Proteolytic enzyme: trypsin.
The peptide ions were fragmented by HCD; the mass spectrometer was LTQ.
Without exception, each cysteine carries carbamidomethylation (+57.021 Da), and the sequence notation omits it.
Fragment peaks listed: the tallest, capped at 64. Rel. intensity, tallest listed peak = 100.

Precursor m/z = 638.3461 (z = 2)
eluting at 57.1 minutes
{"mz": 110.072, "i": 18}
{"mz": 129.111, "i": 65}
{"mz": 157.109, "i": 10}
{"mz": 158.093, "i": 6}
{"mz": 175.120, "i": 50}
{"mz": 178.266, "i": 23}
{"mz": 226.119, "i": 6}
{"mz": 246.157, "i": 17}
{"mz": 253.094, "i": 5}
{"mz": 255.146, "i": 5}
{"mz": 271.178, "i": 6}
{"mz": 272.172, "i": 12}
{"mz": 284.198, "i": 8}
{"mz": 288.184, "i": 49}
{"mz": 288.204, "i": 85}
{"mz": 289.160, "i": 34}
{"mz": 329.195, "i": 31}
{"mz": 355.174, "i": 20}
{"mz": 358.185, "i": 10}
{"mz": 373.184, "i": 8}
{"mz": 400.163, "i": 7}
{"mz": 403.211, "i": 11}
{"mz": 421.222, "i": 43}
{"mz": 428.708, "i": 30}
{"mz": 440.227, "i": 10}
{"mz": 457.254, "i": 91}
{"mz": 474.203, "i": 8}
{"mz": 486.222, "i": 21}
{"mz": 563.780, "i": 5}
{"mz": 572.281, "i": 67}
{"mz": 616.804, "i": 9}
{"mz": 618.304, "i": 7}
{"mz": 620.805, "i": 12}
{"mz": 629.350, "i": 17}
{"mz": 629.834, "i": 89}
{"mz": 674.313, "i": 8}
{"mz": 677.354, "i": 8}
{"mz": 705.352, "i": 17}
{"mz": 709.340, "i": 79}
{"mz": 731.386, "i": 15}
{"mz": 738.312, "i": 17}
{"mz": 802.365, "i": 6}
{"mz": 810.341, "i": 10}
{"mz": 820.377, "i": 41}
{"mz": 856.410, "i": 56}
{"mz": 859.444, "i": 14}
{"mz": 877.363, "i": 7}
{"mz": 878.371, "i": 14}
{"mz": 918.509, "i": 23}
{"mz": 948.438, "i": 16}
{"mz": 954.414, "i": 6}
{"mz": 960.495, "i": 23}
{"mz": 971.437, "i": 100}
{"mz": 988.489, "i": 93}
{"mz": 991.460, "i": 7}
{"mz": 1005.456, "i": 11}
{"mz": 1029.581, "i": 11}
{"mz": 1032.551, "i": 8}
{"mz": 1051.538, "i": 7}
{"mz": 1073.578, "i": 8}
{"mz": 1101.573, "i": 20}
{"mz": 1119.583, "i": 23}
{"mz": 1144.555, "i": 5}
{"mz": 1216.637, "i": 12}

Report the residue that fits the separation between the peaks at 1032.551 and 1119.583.
The separation is 87.032, consistent with serine (S) at residue mass 87.032.

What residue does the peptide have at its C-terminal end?
It is arginine (R).

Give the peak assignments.
y(1) = 175.12 | y(2) = 288.20 | y(7) = 918.51 | y(8) = 1032.55 | y(9) = 1119.58 | b(3) = 358.19 | b(5) = 618.30 | b(6) = 731.39 | b(7) = 859.44 | b(8) = 988.49 | b(9) = 1101.57 | y(1)-H2O = 157.11 | y(1)-NH3 = 158.09 | y(2)-NH3 = 271.18 | b(7)-H2O++ = 421.22 | a(8) = 960.50 | a(9) = 1073.58 | precursor-NH3++ = 629.83

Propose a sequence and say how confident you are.
1. RSNPYLQEIR, probability 99%

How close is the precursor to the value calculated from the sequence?
Compared with the calculated m/z (638.3438), the error amounts to +3.5 ppm.

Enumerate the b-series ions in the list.
b3, b5, b6, b7, b8 and b9.

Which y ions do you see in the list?
y1, y2, y7, y8 and y9.